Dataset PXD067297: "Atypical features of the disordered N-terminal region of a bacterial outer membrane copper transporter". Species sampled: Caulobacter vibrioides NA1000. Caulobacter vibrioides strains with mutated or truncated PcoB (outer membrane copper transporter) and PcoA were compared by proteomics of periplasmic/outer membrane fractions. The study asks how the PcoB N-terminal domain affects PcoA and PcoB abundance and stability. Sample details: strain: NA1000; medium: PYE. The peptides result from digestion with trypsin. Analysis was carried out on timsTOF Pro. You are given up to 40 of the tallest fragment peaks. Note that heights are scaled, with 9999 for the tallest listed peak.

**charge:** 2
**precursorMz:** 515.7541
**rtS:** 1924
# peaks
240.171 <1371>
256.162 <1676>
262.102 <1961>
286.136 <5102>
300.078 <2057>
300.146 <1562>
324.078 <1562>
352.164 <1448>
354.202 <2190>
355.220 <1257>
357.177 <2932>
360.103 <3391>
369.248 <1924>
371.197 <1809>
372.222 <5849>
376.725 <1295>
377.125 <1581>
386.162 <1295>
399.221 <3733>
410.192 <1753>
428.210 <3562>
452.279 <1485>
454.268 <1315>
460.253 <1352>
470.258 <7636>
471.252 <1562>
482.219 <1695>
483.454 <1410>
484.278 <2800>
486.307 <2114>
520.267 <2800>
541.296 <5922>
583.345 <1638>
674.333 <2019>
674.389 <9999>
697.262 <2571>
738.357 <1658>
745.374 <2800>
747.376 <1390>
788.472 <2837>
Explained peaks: {"262.102": "y3 +GDA", "377.125": "y4 +D", "674.333": "y7 +IAL", "357.177": "b4", "470.258": "b5 +I", "541.296": "b6 +A", "286.136": "internal DIG", "399.221": "internal DIGI"}
Possible peptides:
1. ADIGIALDGDA [0.99]
PTMs: none; Formula: C43H71N11O18; Bond coverage: 5 of 10; Source protein: Phosphoglucosamine mutase (glmM, B8GXK7); Position in protein: 238-248; Species: Caulobacter vibrioides; Peptide ends: one end was not made by the enzyme